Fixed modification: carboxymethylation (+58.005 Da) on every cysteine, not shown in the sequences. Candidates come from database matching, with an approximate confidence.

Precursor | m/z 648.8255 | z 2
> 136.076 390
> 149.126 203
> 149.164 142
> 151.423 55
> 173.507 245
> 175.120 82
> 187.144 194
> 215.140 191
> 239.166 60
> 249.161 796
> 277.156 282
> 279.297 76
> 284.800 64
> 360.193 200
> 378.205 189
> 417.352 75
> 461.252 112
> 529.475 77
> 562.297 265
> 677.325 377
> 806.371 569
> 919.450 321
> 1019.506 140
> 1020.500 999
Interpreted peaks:
175.120,y1 +R
461.252,y4 +SAQ
562.297,y5 +T
677.325,y6 +N(+0.98)
806.371,y7 +E
919.450,y8 +L
1020.500,y9 +T
277.156,b2 +YI
378.205,b3 +T
360.193,b3-H2O
249.161,a2
187.144,int(IT-CO)
215.140,int(IT)
136.076,immonium Y
Leading candidate: YITLEN(+0.98)TSAQR
Estimated confidence: secure
Theoretical neutral mass: 1295.6357 Da
Bonds covered: 7 of 10
Protein: Uncharacterized protein (MEDL_48358, A0A8S3TQ41)
Location: 1223-1233
Neutral mass: 1295.636 Da

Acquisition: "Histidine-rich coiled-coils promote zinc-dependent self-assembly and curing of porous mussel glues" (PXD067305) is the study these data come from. This one is from Mytilus edulis. Protease used: trypsin. Spectra from Orbitrap Fusion.